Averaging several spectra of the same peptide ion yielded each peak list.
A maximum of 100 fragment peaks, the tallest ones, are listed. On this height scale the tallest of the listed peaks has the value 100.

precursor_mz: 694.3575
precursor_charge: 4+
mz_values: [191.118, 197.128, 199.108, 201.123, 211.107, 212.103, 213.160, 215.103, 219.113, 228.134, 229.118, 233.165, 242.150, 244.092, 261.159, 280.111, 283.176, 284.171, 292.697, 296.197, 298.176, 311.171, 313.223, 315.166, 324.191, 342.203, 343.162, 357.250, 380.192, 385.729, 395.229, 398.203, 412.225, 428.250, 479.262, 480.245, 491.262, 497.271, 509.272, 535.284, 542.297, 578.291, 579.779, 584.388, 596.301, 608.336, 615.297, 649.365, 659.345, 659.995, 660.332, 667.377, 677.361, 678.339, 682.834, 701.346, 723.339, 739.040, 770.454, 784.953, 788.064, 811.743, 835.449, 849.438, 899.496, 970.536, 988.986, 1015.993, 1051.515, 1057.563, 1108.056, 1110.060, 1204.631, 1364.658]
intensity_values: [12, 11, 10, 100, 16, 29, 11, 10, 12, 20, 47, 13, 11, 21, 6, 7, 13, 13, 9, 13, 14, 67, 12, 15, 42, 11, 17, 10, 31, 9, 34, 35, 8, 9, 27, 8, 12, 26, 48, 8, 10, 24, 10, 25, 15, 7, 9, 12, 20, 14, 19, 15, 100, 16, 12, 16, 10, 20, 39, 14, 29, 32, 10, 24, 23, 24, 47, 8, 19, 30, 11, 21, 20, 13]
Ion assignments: 201.123 -> a(2), 229.118 -> b(2), 770.454 -> y(7), 395.229 -> b(4)-H2O, 811.743 -> y(21)^3, 1057.563 -> y(10), 788.064 -> y(20)^3, 584.388 -> y(5), 849.438 -> y(22)^3, 970.536 -> y(9), 899.496 -> y(8), 1204.631 -> y(11), 739.040 -> y(19)^3, 1051.515 -> y(18)^2, 211.107 -> b(2)-H2O, 701.346 -> y(18)^3, 233.165 -> int. FL-CO, 1364.658 -> y(12), 219.113 -> int. AF, 682.834 -> y(12)^2, 191.118 -> int. AF-CO, 342.203 -> b(3), 213.160 -> int. VI, 1108.056 -> y(19)^2, 357.250 -> y(3), 542.297 -> b(5)-H2O, 292.697 -> y(5)^2, 385.729 -> y(7)^2, 1015.993 -> y(17)^2, 261.159 -> int. FL
Assignment: EVIAFLAERFPHC[Carbamidomethyl]FSAEGEARPLK [confident, 99%]
Modified residues: carbamidomethylation on C13
Elemental formula: C126H192N34O35S
Calculated mass: 2773.4010 Da
Bonds covered: 14 of 23

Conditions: The analysed material came from Escherichia coli. Method used for fragmentation: HCD.